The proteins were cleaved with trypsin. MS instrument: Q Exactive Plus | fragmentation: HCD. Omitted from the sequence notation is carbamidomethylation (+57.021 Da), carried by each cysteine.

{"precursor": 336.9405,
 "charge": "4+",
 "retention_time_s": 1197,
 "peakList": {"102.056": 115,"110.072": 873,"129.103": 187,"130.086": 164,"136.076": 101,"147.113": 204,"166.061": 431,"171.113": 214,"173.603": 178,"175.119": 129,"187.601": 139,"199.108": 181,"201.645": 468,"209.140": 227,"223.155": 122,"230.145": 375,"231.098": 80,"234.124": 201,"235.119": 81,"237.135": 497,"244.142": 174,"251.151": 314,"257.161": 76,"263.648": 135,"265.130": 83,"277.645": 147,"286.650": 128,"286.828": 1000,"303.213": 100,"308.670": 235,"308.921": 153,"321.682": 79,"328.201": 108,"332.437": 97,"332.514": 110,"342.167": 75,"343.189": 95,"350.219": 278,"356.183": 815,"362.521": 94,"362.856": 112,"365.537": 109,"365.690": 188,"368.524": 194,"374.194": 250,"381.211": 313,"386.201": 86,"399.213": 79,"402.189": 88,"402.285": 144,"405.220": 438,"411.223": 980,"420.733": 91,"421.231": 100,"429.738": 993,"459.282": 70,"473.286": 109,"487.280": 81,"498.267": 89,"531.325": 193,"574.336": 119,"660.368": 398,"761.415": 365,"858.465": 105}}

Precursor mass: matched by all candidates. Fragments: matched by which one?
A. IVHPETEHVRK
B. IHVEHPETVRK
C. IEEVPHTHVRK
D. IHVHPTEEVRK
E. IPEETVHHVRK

Option: D; peptide: IHVHPTEEVRK. Matching the b and y ions to the spectrum gives 8 for A, 11 for B, 6 for C, 20 for D and 5 for E.

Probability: 0.99
Peak assignments:
102.06: E immonium
110.07: H immonium
129.10: y1-H2O
130.09: y1-NH3
147.11: y1
171.11: internal-PT-CO
199.11: internal-PT
201.65: y3++
209.14: internal-HV-CO
223.16: a2
231.10: internal-TE
235.12: internal-HP
237.14: internal-HV
244.14: b4++
251.15: b2
257.16: y4-H2O++
286.83: y7+++
303.21: y2
308.67: y10++++
308.92: y10++++ isotope
321.68: y5-H2O++
332.44: precursor-H2O++++
332.51: y8+++
343.19: b6++
350.22: b3
365.54: y9+++
374.19: internal-HVH
381.21: y6++
402.29: y3
411.22: y10+++
420.73: y7-H2O++
429.74: y7++
459.28: a4
487.28: b4
498.27: y8++
531.33: y4
660.37: y5
761.42: y6
858.47: y7